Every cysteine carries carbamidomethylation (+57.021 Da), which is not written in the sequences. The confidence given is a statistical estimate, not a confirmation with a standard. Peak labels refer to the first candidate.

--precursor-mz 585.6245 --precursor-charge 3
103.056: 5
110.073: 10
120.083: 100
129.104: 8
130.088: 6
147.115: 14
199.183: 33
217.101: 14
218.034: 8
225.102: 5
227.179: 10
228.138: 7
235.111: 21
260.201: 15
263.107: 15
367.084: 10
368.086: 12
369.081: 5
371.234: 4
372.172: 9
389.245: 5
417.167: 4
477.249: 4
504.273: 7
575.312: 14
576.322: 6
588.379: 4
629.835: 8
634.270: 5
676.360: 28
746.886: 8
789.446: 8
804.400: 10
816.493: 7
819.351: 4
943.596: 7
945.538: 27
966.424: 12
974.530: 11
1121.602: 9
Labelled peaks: y1 +K 147.115, y2 +L 260.201, y3 +E 389.245, y4 +D 504.273, y5 +A 575.312, y6 +T 676.360, y7 +I 789.446, y9 +GQ 974.530, y10 +F 1121.602, y11++ +H 629.835, y13++ +FS 746.886, y14++ +D 804.400, b2 +FD 263.107, b5 +FSH 634.270, b8 +FGQ 966.424, y1-H2O 129.104, y1-NH3 130.088, y3-H2O 371.234, a2 235.111, int SH 225.102, int FSH 372.172, int TADE 417.167, Imm-H 110.073, Imm-F 120.083
Best candidate: FDFSHFGQITADELK
Confidence: confident
Elemental formula: C81H115N19O25
Mass error: +11.7 ppm
Bond coverage: 12 of 14
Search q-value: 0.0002
Organism: Brochothrix thermosphacta
Neutral mass: 1753.852 Da
Order not shown by the fragments: F3-S4, G7-Q8

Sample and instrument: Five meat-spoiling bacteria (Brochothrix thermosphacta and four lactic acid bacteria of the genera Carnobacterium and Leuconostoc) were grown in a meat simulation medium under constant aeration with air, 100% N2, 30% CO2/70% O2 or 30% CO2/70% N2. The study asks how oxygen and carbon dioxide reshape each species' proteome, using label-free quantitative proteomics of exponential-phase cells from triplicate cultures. Conditions of this sample: material: bacterial cells; medium: meat simulation medium; time: exponential growth phase. The digestion used trypsin. Instrument = Q Exactive HF-X; fragmentation = HCD.